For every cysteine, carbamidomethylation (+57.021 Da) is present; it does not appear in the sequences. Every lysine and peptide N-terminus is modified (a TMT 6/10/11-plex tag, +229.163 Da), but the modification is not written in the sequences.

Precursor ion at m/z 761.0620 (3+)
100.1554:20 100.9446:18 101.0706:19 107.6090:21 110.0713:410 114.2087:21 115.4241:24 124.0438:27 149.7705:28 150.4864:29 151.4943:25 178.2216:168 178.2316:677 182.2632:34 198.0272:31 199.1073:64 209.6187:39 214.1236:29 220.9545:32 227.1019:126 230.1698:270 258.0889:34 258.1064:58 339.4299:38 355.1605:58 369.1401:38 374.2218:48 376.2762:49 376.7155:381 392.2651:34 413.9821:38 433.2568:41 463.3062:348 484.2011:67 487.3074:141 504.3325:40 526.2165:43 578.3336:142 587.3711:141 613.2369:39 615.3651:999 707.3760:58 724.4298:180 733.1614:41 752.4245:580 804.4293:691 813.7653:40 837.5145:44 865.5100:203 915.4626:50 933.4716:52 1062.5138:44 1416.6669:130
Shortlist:
1. GSIQHLPEQEEPEDSK (confident, 99%)
Modifications: only the fixed ones; Chemical formula: C92[13C]8H159N23[15N]2O35; From protein: Fetuin-B (Fetub, Q9QX79); Species: Rattus norvegicus
Fragment assignments:
100.1554 20 unassigned
100.9446 18 unassigned
101.0706 19 imm Q
107.6090 21 unassigned
110.0713 410 imm H
114.2087 21 unassigned
115.4241 24 unassigned
124.0438 27 unassigned
149.7705 28 unassigned
150.4864 29 unassigned
151.4943 25 unassigned
178.2216 168 unassigned
178.2316 677 unassigned
182.2632 34 unassigned
198.0272 31 unassigned
199.1073 64 int PE-CO
209.6187 39 unassigned
214.1236 29 unassigned
220.9545 32 unassigned
227.1019 126 int PE
230.1698 270 tag ion
258.0889 34 unassigned
258.1064 58 int EQ
339.4299 38 unassigned
355.1605 58 int PEQ
369.1401 38 unassigned
374.2218 48 b2
376.2762 49 y1
376.7155 381 b5^2+
392.2651 34 unassigned
413.9821 38 unassigned
433.2568 41 b6^2+
463.3062 348 y2
484.2011 67 int PEQE
487.3074 141 b3
504.3325 40 unassigned
526.2165 43 unassigned
578.3336 142 y3
587.3711 141 a4
613.2369 39 unassigned
615.3651 999 b4
707.3760 58 y4
724.4298 180 a5
733.1614 41 unassigned
752.4245 580 b5
804.4293 691 y5
813.7653 40 unassigned
837.5145 44 a6
865.5100 203 b6
915.4626 50 y6-H2O
933.4716 52 y6
1062.5138 44 y7
1416.6669 130 y10

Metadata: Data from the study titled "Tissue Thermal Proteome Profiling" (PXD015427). The sample was sourced from Rattus norvegicus. Thermal proteome profiling is applied to tissues from animals dosed with the histone deacetylase inhibitor panobinostat, and to whole blood, to map proteome-wide thermal stability and organ-specific target and off-target engagement. Samples heated across a temperature range are multiplexed with TMT10 labels, so each run holds several temperature points. Peptides were produced with trypsin as the protease. Mass spectrometer Q Exactive, fragmentation HCD.